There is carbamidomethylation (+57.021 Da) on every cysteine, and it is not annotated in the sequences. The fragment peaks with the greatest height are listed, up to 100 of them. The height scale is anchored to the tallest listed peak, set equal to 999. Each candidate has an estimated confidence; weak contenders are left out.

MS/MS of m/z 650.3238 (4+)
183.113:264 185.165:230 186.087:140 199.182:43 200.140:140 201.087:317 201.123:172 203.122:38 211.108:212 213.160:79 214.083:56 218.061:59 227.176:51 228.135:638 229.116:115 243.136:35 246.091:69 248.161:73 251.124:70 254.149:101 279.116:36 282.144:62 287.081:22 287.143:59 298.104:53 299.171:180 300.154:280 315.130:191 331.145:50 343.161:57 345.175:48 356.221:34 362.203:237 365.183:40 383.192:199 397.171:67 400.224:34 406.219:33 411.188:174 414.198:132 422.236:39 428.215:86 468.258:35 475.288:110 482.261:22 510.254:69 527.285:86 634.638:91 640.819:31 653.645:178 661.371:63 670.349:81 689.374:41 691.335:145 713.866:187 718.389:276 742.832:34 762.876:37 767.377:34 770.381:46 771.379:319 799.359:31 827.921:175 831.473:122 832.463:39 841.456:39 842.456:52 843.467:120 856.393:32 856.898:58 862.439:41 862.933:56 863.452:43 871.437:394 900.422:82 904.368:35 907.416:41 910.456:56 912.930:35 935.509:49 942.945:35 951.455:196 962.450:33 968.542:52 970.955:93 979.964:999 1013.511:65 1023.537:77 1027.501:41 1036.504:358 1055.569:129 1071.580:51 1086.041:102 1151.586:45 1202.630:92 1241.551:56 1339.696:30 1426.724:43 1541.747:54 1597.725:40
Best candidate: LNAEVIGCSIDSHFSHLGWINTK (confidence 99%)
Modifications: only the fixed ones
Calculated monoisotopic mass: 2597.2697 Da
Precursor error: -1.4 ppm
Intensity explained: 77%
Bonds covered: 19 of 22
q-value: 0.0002
Species: Psylliodes chrysocephalus
Residues the ladder does not order: L1-N2, S15-H16, T22-K23
Ions assigned: int(SI-H2O) = 183.113, int(VI-CO) = 185.165, int(NA) = 186.087, a_2 = 200.140, int(AE) = 201.087, int(SI) = 201.123, b_2-NH3 = 211.108, int(VI) = 213.160, int(GC) = 218.061, b_2 = 228.135, int(EV) = 229.116, y_2 = 248.161, b_3-NH3 = 282.144, b_3 = 299.171, int(AEV) = 300.154, int(NAE) = 315.130, int(IGC) = 331.145, y_3-NH3 = 345.175, y_3 = 362.203, b_4-NH3 = 411.188, int(NAEV) = 414.198, b_4 = 428.215, y_4 = 475.288, b_5-NH3 = 510.254, b_5 = 527.285, y_16 3+ = 634.638, y_17 3+ = 653.645, y_5 = 661.371, y_11 2+ = 670.349, y_18 3+ = 691.335, y_12 2+ = 713.866, y_6 = 718.389, y_20 3+ = 767.377, y_13 2+ = 771.379, y_14 2+ = 827.921, y_7 = 831.473, y_15-H2O 2+ = 862.439, y_15-H2O 2+ isotope = 862.933, y_15 2+ = 871.437, y_16-NH3 2+ = 942.945, y_16 2+ = 951.455, y_17-H2O 2+ = 970.955, y_17 2+ = 979.964, y_18-H2O 2+ = 1027.501, y_18 2+ = 1036.504, y_9 = 1055.569, y_19 2+ = 1086.041, y_10 = 1202.630, y_11 = 1339.696, y_12 = 1426.724, y_13 = 1541.747

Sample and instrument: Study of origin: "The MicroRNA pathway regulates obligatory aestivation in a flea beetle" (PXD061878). Organism: Psylliodes chrysocephalus. Proteolytic enzyme: trypsin. For these measurements the instrument was Q Exactive and fragmentation was done by HCD.